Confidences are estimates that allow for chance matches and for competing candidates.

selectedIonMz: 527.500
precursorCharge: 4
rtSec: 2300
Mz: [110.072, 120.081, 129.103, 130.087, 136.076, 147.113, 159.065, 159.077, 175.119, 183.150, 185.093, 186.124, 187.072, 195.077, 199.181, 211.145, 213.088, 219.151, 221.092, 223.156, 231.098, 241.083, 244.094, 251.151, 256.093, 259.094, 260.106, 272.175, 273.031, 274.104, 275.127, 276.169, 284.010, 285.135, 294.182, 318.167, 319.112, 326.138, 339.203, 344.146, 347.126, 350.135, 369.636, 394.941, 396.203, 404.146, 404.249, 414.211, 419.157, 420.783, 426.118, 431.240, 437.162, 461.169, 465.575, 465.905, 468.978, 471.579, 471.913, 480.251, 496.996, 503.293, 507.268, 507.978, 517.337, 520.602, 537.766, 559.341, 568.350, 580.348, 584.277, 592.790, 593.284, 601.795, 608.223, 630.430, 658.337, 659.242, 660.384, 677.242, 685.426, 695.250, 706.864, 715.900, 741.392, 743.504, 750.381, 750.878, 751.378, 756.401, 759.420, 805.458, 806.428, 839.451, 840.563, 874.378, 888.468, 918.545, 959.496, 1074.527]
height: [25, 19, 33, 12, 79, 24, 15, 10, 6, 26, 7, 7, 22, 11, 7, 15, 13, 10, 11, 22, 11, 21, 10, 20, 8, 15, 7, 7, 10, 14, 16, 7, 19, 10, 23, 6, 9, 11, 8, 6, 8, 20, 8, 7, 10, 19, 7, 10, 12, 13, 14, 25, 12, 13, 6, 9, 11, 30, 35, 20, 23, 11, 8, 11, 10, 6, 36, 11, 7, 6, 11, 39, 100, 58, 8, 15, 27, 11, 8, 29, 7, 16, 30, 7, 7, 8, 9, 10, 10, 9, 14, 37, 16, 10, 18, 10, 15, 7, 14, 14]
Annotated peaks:
559.341: y5
759.420: y7
888.468: y8
959.496: y9
480.251: y9++
1074.527: y10
537.766: y10++
601.795: y11++
658.337: y12++
706.864: y13++
750.381: y14++
259.094: b2
608.223: b5
695.250: b6
592.790: y11-H2O++
593.284: y11-NH3++
241.083: b2-H2O
404.146: b3-H2O
461.169: b4-H2O
677.242: b6-H2O
231.098: a2
256.093: int(GES-H2O)
274.104: int(GES)
339.203: int(PLQ)
350.135: int(EYG)
437.162: int(YGES)
136.076: imm. Y
750.878: y14++ isotope
751.378: y14++ 2nd isotope
Sequences that fit:
* EEYGESPLQDAEEAKN[+0.9840]ILA, confident
Mods: deamidation on N16 | Formula: C90H139N21O37 | Backbone bonds with an ion: 10 of 18 | Neutral mass: 2105.971 Da | Residues whose order the peaks leave open: Y3-E5, E13-A14, K15-A19

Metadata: Taxon: Homo sapiens. Ions fragmented via HCD.